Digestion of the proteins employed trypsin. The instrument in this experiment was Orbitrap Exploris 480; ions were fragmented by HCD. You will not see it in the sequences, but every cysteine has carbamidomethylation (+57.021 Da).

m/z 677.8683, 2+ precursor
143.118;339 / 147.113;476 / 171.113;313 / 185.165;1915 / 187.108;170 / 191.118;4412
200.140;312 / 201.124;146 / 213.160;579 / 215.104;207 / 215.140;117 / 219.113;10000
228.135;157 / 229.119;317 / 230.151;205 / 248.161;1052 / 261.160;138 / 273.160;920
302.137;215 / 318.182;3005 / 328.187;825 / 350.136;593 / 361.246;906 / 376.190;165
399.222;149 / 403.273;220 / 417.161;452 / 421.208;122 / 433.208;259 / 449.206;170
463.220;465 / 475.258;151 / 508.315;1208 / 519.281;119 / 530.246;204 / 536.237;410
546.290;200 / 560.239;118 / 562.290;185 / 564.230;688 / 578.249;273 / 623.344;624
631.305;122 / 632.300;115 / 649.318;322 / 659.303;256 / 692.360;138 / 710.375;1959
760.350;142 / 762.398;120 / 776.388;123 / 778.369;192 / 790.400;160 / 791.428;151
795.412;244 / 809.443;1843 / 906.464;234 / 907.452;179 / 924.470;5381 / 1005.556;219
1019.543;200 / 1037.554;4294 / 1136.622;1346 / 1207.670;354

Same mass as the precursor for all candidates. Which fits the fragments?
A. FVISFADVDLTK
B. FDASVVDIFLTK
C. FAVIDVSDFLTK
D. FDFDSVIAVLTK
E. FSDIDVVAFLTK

C.

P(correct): 99%
Assignments:
  147.113 y(1)
  248.161 y(2)
  361.246 y(3)
  508.315 y(4)
  623.344 y(5)
  710.375 y(6)
  809.443 y(7)
  924.470 y(8)
  1037.554 y(9)
  519.281 y(9)²⁺
  1136.622 y(10)
  1207.670 y(11)
  219.113 b(2)
  318.182 b(3)
  546.290 b(5)
  230.151 y(2)-H2O
  692.360 y(6)-H2O
  791.428 y(7)-H2O
  906.464 y(8)-H2O
  1019.543 y(9)-H2O
  191.118 a(2)
  143.118 internal AV-CO
  171.113 internal AV
  185.165 internal VI-CO
  187.108 internal VS
  201.124 internal ID-CO
  213.160 internal VI
  215.104 internal DV
  215.140 internal LT
  229.119 internal ID
  261.160 internal FL
  302.137 internal DVS
  328.187 internal VID
  350.136 internal SDF
  376.190 internal DFL
  399.222 internal AVID
  417.161 internal DVSD
  449.206 internal VSDF
  463.220 internal SDFL